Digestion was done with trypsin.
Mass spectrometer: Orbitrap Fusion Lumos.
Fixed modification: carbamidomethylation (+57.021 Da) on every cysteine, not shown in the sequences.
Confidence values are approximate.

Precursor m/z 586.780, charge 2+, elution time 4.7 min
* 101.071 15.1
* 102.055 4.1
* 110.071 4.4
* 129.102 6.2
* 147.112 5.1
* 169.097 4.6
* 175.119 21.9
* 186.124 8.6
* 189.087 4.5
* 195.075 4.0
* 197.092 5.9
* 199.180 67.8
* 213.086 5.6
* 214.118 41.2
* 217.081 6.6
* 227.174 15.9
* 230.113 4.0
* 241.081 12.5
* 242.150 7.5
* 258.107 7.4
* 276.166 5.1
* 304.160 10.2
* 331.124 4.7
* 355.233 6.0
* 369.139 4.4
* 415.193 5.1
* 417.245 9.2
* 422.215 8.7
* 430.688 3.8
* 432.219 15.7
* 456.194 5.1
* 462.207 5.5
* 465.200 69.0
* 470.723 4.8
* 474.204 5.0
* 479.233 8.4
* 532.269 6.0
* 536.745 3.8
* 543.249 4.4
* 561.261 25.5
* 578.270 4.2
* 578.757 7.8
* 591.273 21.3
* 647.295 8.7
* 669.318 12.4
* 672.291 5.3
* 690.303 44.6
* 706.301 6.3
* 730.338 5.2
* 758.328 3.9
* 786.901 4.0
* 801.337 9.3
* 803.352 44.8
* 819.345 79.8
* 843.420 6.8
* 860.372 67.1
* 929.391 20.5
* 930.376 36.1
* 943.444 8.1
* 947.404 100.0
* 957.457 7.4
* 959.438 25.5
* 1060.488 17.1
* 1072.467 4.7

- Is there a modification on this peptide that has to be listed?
  No, there is none to report.

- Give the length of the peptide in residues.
  The peptide has 11 residues.

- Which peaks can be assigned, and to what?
  y(1) 175.12 | y(2) 276.17 | y(5) 591.27 | y(6) 706.30 | y(7) 803.35 | y(8) 860.37 | y(8)++ 430.69 | y(9) 959.44 | b(2) 214.12 | b(2)-NH3 197.09 | a(2) 186.12 | parent-NH3++ 578.27 | E immonium 102.06

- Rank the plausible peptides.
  {"VNVGPDGEETR": 0.99}

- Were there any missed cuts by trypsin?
  No missed cleavages.

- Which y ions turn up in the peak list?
  y1, y2, y5, y6, y7, y8 and y9.

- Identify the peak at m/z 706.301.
  Ion: y(6). m/z: 706.301. Corresponds to the last 6 residues (DGEETR), charge 1+.